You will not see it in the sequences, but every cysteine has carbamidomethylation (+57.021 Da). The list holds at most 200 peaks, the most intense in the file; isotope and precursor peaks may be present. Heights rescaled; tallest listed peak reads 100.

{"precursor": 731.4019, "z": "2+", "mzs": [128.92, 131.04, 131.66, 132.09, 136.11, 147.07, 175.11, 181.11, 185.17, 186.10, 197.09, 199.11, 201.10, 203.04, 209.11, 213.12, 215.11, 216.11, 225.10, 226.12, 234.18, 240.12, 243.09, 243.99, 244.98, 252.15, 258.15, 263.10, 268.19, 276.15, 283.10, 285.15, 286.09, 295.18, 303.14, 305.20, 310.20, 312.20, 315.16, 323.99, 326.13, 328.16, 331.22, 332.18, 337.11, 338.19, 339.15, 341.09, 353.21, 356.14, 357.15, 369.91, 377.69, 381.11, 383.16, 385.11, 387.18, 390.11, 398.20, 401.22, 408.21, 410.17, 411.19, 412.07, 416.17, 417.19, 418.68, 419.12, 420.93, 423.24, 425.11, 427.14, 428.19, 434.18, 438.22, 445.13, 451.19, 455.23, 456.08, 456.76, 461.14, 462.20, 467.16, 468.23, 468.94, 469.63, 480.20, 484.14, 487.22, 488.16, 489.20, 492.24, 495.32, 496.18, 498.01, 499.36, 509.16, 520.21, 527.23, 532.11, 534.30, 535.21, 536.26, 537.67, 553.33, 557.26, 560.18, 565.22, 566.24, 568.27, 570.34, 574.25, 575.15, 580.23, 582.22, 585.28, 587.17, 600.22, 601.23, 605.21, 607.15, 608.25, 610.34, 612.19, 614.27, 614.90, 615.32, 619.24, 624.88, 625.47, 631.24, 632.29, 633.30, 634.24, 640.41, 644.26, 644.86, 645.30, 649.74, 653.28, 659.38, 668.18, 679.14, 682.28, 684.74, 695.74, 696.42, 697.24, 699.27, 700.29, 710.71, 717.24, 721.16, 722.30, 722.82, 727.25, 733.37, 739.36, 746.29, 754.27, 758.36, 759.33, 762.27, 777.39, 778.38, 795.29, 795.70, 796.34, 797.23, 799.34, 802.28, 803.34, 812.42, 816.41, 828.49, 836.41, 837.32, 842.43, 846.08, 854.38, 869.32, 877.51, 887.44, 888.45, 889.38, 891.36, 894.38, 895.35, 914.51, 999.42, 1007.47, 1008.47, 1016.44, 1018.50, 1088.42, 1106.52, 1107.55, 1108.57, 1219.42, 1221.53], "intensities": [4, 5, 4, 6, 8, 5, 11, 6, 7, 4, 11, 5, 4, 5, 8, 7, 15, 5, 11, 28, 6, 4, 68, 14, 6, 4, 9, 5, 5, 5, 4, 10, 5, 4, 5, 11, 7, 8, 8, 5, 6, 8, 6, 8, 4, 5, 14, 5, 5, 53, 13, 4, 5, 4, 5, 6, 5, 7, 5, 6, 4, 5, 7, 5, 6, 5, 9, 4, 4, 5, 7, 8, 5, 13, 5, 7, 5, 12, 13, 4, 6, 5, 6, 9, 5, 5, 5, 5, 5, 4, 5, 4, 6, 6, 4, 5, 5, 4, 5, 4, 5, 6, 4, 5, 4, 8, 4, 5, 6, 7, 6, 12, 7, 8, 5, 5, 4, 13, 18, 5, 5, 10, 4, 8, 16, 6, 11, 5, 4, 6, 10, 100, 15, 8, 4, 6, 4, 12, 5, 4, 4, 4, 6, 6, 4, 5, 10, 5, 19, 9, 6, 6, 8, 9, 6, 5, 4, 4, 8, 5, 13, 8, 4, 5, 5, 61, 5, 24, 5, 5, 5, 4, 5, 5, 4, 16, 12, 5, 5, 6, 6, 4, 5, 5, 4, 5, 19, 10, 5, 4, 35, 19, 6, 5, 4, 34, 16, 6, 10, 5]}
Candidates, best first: {"NQIVLVYPTEGTK": "99%"}
Chemical formula: C66H108N16O21 | Bond coverage: 10 of 12 | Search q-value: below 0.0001 | Taxon: Trichodesmium erythraeum
Peak annotations:
- imm. Y, 136.11
- y1, 147.07
- a2, 215.11
- b2-18, 225.10
- b2-17, 226.12
- b2, 243.09
- y3, 305.20
- a3, 328.16
- b3-17, 339.15
- b3, 356.14
- b3 13C, 357.15
- y4, 434.18
- b4-17, 438.22
- b4, 455.23
- y5, 535.21
- b5, 568.27
- y6-18, 614.27
- y6, 632.29
- y6 13C, 633.30
- parent-18^2, 722.30
- y7, 795.29
- b7-18, 812.42
- y8, 894.38
- y8 13C, 895.35
- y9, 1007.47
- y9 13C, 1008.47
- y10, 1106.52
- y10 13C, 1107.55

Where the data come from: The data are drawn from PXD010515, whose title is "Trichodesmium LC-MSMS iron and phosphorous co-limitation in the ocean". This sample is of Trichodesmium erythraeum IMS101 origin. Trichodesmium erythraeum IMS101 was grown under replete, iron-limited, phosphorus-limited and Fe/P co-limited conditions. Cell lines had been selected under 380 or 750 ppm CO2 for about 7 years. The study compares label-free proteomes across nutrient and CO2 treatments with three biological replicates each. Conditions of this sample: strain: IMS101. Proteins were cut into peptides with trypsin. Instrument: Orbitrap Fusion. Fragment masses are of low resolution, good to about 0.5 m/z.